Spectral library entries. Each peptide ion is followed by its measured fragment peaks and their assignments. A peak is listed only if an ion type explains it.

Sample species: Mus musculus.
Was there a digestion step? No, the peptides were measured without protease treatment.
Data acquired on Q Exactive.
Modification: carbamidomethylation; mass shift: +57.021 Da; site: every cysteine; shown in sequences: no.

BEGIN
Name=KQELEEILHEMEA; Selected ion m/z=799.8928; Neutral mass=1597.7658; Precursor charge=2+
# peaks
101.072=12 <imm. Q>
101.108=6 <a1>
102.055=13 <imm. E>
104.053=6 <imm. M>
110.072=100 <imm. H>
201.087=16 <y2-18>
219.097=6 <y2>
239.151=20 <b2-18>
240.134=24 <b2-17>
251.150=13 <internal-LH>
257.161=12 <b2>
258.107=4 <internal-QE>
261.090=9 <internal-EM>
267.109=23 <internal-HE>
350.138=5 <y3>
354.166=5 <internal-ELE-18>
372.177=8 <internal-ELE>
380.192=15 <internal-LHE>
616.236=27 <y5>
616.808=6 <b10-17^2>
690.837=5 <b11^2>
729.321=6 <y6>
757.365=11 <b6>
870.451=12 <b7>
965.519=4 <b8-18>
983.540=29 <b8>
1092.598=19 <a9>
1120.600=47 <b9>
1213.567=5 <y10>
1249.644=97 <b10>
1342.605=6 <y11>
END
Est. probability: 99%

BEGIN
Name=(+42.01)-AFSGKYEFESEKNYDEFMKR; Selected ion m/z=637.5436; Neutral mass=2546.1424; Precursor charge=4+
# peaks
102.055=9 <imm. E>
114.055=8 <b1>
120.081=100 <imm. F>
136.076=15 <imm. Y>
175.119=12 <y1>
186.124=9 <internal-GK>
189.086=2 <internal-ES-28>
207.112=8 <internal-FS-28>
217.082=2 <internal-ES>
235.108=3 <internal-FS>
261.123=7 <b2>
265.118=2 <internal-YE-28>
273.156=4 <internal-SGK>
277.118=3 <internal-EF>
293.112=4 <internal-YE>
303.213=5 <y2>
434.255=8 <y3>
581.323=14 <y4>
650.285=1 <b11-18^2>
680.312=2 <y10^2>
692.352=12 <y5-18>
696.333=3 <b6>
710.366=14 <y5>
825.388=15 <b7>
988.452=11 <y7>
1085.461=3 <y8-17>
1102.499=13 <y8>
1213.561=2 <y9-17>
1230.596=13 <y9>
1341.614=2 <y10-18>
1429.646=4 <y11-17>
1446.662=18 <y11>
1557.682=6 <y12-18>
1575.710=9 <y12>
1705.740=3 <b14-17>
1722.774=13 <b14>
1851.813=6 <y14>
1996.871=4 <y15-18>
2014.879=23 <y15>
2270.002=5 <y18-17>
2287.039=13 <y18>
END
Est. probability: 99%

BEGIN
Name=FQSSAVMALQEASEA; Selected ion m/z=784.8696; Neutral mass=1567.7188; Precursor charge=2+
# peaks
102.056=36 <imm. E>
104.053=15 <imm. M>
120.081=100 <imm. F>
201.087=89 <y2-18>
219.097=18 <y2>
246.108=9 <internal-SSA>
259.108=10 <b2-17>
276.134=56 <b2>
288.119=17 <y3-18>
302.152=11 <internal-AVM>
306.130=14 <y3>
313.188=11 <internal-ALQ>
329.146=25 <internal-QEA>
345.176=13 <internal-SSAV>
363.166=9 <b3>
371.190=16 <internal-LQE>
503.226=8 <b5-18>
616.254=12 <y6-18>
620.302=22 <b6>
751.340=8 <b7>
804.383=8 <b8-18>
822.370=31 <b8>
END
Est. probability: 99%